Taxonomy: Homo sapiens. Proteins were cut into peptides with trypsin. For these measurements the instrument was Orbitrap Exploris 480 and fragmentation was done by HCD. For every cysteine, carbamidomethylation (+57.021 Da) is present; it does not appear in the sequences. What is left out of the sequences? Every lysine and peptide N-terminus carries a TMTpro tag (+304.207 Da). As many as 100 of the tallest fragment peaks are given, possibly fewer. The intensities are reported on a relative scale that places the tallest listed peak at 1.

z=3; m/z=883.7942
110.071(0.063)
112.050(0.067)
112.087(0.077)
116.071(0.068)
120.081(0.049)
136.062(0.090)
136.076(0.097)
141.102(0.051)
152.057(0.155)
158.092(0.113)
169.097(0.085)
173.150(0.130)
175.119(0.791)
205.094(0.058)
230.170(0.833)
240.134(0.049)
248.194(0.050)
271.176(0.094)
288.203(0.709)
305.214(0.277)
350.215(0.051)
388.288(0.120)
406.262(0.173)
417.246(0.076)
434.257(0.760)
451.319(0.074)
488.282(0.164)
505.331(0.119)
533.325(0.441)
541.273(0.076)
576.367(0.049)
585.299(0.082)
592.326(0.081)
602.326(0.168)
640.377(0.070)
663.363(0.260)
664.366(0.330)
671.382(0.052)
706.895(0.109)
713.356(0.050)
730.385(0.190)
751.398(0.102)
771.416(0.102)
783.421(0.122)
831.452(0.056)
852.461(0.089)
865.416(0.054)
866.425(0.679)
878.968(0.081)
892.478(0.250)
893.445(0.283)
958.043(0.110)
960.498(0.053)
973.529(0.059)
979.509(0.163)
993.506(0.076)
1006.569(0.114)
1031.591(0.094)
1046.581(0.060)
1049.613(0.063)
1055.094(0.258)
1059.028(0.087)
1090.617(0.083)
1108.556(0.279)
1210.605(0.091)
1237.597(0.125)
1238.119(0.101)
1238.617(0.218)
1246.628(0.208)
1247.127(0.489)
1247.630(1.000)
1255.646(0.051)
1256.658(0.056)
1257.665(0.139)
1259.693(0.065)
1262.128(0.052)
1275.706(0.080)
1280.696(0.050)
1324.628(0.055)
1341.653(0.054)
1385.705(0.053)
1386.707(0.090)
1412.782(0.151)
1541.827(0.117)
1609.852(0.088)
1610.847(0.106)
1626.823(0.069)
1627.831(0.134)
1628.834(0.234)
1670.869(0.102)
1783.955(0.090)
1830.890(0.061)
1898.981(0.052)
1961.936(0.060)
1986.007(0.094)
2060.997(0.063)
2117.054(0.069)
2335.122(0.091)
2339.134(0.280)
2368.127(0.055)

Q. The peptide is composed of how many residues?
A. It has 17 residues.

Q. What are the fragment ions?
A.
112.087: imm(R-NH3)
136.076: imm(Y)
158.092: y1-NH3
175.119: y1
271.176: y2-NH3
288.203: y2
305.214: intact tag
406.262: a1
417.246: y3
434.257: b1
488.282: y4
505.331: a2
533.325: b2
585.299: y5-NH3
602.326: y5
664.366: b3
706.895: y9^2
713.356: y6-NH3
730.385: y6
751.398: b4
771.416: y10^2
866.425: b5
878.968: b10^2
892.478: y12^2
893.445: y7
960.498: b11^2
979.509: b6
993.506: y14^2
1059.028: y15^2
1108.556: b7
1237.597: b8
1324.628: b9
1412.782: y9
1541.827: y10
1670.869: y11
1783.955: y12
1898.981: y13
1986.007: y14
2117.054: y15

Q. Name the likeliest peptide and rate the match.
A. EVMSDLEESKYQNAELR
Estimated confidence: 99%